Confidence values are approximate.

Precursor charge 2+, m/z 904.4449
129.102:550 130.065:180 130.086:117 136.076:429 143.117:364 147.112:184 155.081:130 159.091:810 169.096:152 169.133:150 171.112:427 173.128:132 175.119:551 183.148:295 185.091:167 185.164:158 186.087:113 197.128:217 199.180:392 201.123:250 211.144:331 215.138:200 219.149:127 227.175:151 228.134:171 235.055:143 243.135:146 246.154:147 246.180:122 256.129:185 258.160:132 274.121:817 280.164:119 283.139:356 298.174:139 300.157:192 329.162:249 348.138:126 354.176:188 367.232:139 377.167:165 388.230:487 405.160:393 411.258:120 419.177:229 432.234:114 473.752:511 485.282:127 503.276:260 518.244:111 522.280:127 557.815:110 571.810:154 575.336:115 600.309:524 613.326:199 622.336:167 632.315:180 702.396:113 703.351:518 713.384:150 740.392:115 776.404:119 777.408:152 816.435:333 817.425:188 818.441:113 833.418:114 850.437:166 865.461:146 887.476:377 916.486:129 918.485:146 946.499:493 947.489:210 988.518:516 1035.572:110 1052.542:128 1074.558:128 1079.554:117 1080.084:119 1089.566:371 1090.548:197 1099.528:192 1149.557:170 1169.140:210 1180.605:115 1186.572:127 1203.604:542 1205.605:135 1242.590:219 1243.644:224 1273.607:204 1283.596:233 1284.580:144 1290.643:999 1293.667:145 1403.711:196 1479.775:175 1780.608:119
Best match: AVCMLSNTTAIAEAWAR (0.99)
Modified residues: none; Theoretical neutral mass: 1806.8757 Da; Error: -0.2 ppm; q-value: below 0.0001; Precursor neutral mass: 1806.875 Da; Residues whose order the peaks leave open: A1-V2
Peak assignments:
| m/z | ion |
|---|---|
| 1290.643 | y12 |
| 274.121 | b3 |
| 159.091 | W immonium |
| 175.119 | y1 |
| 1203.604 | y11 |
| 703.351 | y6 |
| 988.518 | y9 |
| 171.112 | b2 |
| 405.160 | b4 |
| 887.476 | y8 |
| 1089.566 | y10 |
| 143.117 | a2 |
| 816.435 | y7 |
| 503.276 | y4 |
| 329.162 | int(AWA) |
| 1273.607 | y12-NH3 |
| 1403.711 | y13 |
| 632.315 | y5 |
| 377.167 | a4 |
| 246.154 | y2 |
| 1186.572 | y11-NH3 |
| 348.138 | int(CML) |
| 432.234 | y3 |
| 518.244 | b5 |

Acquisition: Taxonomy: Homo sapiens. enzyme=trypsin. Spectra from Q Exactive HF-X, fragmentation method HCD.